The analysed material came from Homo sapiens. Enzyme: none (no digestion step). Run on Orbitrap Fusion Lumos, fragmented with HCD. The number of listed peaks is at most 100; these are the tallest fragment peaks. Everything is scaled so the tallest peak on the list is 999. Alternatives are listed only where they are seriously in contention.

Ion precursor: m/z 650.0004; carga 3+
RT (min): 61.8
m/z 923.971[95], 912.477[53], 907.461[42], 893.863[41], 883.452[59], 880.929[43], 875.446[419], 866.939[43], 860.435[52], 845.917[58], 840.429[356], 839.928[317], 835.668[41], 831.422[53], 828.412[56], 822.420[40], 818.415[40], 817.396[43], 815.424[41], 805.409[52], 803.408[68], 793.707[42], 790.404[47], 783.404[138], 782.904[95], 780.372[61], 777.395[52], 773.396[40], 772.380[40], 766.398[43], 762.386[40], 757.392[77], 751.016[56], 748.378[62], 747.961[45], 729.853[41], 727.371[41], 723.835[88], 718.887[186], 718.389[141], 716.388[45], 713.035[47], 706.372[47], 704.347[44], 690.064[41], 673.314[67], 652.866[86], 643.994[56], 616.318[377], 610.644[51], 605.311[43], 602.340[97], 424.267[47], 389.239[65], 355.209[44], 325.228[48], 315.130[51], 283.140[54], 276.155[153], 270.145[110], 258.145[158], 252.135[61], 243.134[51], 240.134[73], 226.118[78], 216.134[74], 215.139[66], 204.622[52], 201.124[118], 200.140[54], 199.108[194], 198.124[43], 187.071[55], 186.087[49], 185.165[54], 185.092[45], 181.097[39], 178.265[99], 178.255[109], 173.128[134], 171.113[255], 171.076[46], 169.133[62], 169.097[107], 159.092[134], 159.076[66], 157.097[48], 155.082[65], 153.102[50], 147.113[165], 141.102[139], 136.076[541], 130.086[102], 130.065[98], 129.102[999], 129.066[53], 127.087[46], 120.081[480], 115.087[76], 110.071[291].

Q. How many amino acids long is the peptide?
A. It contains 17 residues.

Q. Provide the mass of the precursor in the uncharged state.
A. Neutral mass = 3 × (m/z − 1.00728) = 1946.979 Da.

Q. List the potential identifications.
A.
* TPANEMTPTRFAEIIEK (confidence 99%)

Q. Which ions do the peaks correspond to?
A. 147.11 (y1); 276.16 (y2); 389.24 (y3); 602.34 (y10++); 652.87 (y11++); 718.39 (y12++); 782.90 (y13++); 839.93 (y14++); 875.45 (y15++); 923.97 (y16++); 616.32 (y16+++); 199.11 (b2); 270.15 (b3); 723.84 (b13++); 129.10 (y1-H2O); 130.09 (y1-NH3); 258.15 (y2-H2O); 831.42 (y14-NH3++); 866.94 (y15-NH3++); 181.10 (b2-H2O); 252.14 (b3-H2O); 828.41 (b15-NH3++); 171.11 (a2); 643.99 (p-H2O+++); 283.14 (internal-PAN); 315.13 (internal-ANE); 355.21 (internal-PTR); 120.08 (imm. F); 718.89 (y12++ isotope); 783.40 (y13++ isotope); 840.43 (y14++ isotope)